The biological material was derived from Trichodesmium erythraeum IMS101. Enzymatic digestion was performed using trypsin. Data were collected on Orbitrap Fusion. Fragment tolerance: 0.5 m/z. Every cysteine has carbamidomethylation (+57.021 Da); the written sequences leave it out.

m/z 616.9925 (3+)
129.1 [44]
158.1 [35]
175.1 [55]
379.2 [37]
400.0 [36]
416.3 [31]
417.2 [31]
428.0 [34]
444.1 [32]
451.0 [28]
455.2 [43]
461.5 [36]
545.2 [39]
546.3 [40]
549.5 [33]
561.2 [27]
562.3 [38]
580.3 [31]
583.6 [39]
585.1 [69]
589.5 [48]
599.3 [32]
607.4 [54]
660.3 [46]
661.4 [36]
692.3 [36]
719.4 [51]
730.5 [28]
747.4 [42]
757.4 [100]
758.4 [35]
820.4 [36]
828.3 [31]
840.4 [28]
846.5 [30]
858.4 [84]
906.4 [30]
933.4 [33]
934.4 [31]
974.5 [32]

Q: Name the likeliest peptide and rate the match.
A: RLLYNSPM(ox)TPEDLKR - 0.99

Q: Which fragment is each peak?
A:
129.1  a1
175.1  y1
416.3  y3
546.3  b4
660.3  y5 or b5
730.5  b6-NH3
747.4  b6
757.4  y6
758.4  y6 isotope
840.4  y7-H2O
858.4  y7